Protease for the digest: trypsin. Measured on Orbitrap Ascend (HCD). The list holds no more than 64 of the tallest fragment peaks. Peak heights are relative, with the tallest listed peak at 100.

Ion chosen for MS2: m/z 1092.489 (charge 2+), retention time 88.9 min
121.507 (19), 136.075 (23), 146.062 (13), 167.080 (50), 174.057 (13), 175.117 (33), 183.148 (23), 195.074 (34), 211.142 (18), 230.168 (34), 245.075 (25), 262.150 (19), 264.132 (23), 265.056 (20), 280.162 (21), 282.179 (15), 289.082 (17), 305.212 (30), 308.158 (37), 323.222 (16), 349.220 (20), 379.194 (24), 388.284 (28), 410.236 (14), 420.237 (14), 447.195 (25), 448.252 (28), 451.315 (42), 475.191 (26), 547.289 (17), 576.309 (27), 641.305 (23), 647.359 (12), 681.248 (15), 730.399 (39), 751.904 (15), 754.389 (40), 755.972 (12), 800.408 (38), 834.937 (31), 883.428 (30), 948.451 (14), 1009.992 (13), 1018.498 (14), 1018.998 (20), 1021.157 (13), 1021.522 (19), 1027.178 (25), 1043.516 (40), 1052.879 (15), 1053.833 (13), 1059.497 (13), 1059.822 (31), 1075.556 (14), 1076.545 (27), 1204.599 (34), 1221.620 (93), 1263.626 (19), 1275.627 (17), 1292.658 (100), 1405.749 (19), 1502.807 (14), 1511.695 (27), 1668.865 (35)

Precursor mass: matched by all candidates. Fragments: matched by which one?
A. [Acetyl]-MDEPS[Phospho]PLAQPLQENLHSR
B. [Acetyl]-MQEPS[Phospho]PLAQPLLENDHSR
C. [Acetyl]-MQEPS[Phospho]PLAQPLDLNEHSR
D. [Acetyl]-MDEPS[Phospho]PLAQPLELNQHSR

It is D, [Acetyl]-MDEPS[Phospho]PLAQPLELNQHSR. Matched ions (b and y): 12 for A, 3 for B, 3 for C and 14 for D.

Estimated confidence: 0.99
Fragment ions: y11 1292.658, y10 1221.620, y6 754.389, y15-98 1668.865, y10-17 1204.599, y1 175.117, y15-98^2+ 834.937, y7 883.428, y9-17 1076.545, int PS[Phospho]PL 475.191, int DE 245.075, int PL-28 183.148, y5 641.305, int PS[Phospho] 265.056, y2 262.150, y12 1405.749, int PL 211.142, y11-17 1275.627, y9^2+ 547.289, b2 289.082, int PLA 282.179, b6-98 681.248, y13^2+ 751.904, y16^2+ 948.451, y13 1502.807, y9-18 1075.556, int PLAQ 410.236, b1 174.057, a1 146.062